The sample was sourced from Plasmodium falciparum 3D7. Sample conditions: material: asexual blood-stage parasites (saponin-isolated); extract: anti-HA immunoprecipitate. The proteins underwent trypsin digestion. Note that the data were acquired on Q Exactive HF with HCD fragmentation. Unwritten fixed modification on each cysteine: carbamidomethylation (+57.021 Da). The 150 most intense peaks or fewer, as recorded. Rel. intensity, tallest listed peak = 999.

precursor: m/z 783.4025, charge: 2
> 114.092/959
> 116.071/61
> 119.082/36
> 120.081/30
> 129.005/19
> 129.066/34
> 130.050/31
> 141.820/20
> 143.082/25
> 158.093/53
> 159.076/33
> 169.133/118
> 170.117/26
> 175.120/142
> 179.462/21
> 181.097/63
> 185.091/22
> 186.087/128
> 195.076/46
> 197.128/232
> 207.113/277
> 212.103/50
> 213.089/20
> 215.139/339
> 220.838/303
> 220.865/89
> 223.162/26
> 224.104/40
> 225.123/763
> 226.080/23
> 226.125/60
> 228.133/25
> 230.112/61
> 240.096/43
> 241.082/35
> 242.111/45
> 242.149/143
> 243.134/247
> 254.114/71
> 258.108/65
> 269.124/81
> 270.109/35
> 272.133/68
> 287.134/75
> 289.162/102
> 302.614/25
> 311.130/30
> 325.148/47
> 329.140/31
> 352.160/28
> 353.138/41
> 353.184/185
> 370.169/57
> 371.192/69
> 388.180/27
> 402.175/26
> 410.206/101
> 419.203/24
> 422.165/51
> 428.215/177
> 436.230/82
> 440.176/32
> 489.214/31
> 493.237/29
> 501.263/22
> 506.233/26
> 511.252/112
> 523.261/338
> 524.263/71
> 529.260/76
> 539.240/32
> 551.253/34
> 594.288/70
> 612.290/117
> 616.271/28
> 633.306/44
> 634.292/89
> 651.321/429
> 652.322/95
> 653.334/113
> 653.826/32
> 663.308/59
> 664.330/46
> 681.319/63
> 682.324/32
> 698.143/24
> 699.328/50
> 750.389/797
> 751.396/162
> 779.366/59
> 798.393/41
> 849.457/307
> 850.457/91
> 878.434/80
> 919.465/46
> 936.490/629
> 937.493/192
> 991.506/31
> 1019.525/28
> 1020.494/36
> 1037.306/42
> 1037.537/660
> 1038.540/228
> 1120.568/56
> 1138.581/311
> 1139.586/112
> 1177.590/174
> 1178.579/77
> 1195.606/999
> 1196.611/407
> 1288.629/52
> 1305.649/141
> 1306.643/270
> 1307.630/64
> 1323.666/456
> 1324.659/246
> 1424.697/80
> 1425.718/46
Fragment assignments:
y11: 1195.606
a1: 114.092
y6: 750.389
b2-H2O: 225.123
y9: 1037.537
y8: 936.490
y12: 1323.666
y5: 651.321
y11 M+1: 1196.611
a2: 215.139
y4: 523.261
y10: 1138.581
y7: 849.457
y12-NH3: 1306.643
b2: 243.134
y12 M+1: 1324.659
y9 M+1: 1038.540
y8 M+1: 937.493
b3-H2O: 353.184
b4: 428.215
y11-H2O: 1177.590
y6 M+1: 751.396
y1: 175.120
y12-H2O: 1305.649
internal QG: 186.087
y12-H2O²⁺: 653.334
b5-H2O: 511.252
y10 M+1: 1139.586
y2: 289.162
b4-H2O: 410.206
y5 M+1: 652.322
y7 M+1: 850.457
y5-NH3: 634.292
y3: 436.230
internal TQG-H2O: 269.124
b5: 529.260
internal TQG: 287.134
y4 M+1: 524.263
b3: 371.192
y2-NH3: 272.133
internal TQ: 230.112
b2-H2O M+1: 226.125
y10-H2O: 1120.568
y1-NH3: 158.093
b7-H2O: 699.328
internal TQ-H2O: 212.103
y8-NH3: 919.465
y5-H2O: 633.306
b8-H2O: 798.393
internal GT: 159.076
y12-NH3²⁺: 653.826
imm F: 120.081
y9-H2O: 1019.525
internal TQGT: 388.180
y4-NH3: 506.233
internal VQ: 228.133
y3-NH3: 419.203
Peptide call: (+42.01)-VTQGTTSVVQSFNR
Confidence: 85%
Modifications: acetylation on the N-terminus | Formula: C66H108N20O24 | Precursor mass error: +3.8 ppm